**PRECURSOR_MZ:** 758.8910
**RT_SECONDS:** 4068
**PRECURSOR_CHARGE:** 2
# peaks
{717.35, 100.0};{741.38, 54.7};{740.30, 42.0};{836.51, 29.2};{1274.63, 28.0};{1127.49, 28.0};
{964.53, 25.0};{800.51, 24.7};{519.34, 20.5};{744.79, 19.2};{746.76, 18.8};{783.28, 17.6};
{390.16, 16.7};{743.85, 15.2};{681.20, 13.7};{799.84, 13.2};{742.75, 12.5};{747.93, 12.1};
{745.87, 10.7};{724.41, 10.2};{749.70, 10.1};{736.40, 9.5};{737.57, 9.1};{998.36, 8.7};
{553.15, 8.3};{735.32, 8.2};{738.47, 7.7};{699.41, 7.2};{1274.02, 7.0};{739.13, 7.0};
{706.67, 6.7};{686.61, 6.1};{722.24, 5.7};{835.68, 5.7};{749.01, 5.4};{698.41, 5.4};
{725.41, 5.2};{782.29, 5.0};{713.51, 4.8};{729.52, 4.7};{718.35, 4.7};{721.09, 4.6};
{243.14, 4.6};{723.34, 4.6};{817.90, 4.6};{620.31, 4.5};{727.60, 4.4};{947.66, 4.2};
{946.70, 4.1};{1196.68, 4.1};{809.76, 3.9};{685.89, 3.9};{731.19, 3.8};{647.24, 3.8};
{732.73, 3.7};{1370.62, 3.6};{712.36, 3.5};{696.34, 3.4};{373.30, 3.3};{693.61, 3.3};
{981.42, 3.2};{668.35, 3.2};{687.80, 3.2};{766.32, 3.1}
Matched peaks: no ion series assigned
Top hit: unassigned

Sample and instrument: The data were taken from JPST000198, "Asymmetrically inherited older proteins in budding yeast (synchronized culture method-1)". The biological material was derived from Saccharomyces cerevisiae. Sample details: material: daughter cells; treatment: alpha-factor synchronization; time: one cell cycle after G1 release; fraction: fraction 20. The proteins had been digested by trypsin. The mass spectrometer was LTQ Orbitrap. Fragments were measured at unit resolution, so match them within 0.5 m/z.